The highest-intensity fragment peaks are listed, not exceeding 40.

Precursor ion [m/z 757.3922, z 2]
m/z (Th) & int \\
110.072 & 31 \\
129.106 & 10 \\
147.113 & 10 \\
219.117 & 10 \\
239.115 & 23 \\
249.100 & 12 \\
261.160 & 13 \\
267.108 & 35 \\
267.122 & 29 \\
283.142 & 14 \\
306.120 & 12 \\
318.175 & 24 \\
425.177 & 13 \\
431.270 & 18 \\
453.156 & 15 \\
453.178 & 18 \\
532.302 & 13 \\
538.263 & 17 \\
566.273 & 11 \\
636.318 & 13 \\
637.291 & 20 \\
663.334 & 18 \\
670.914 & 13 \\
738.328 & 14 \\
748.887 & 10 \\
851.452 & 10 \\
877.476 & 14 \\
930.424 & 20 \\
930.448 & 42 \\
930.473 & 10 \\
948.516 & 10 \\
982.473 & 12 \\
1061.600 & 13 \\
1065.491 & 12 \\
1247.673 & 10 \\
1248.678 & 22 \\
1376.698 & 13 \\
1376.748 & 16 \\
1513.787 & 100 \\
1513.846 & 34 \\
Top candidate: HEGEIATLMTIGNK
Chance of being right: 0.90
Elemental formula: C64H108N18O22S
Matched intensity: 44%
Bonds covered: 10 of 13
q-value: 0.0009
Species: Penaeus vannamei
Precursor neutral mass: 1512.770 Da
Residues the ladder does not order: G3-E4, L8-M9, T10-I11
Marked peaks:
267.11  b2
110.07  immonium H
318.18  y3
239.12  a2
637.29  b6
453.18  b4
738.33  b7
877.48  y8
261.16  y2
1061.60  y10
1376.70  y13
425.18  a4
532.30  y5
982.47  b9
249.10  b2-H2O
306.12  b3-H2O
1065.49  b10-H2O
748.89  precursor-NH3++
1247.67  y12
147.11  y1
948.52  y9

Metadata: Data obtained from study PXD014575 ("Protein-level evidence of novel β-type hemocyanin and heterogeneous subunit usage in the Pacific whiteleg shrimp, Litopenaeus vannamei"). Sample origin: Penaeus vannamei. Recorded for this sample: material: hemolymph. Proteolysis was carried out with trypsin. The instrument was TripleTOF 5600.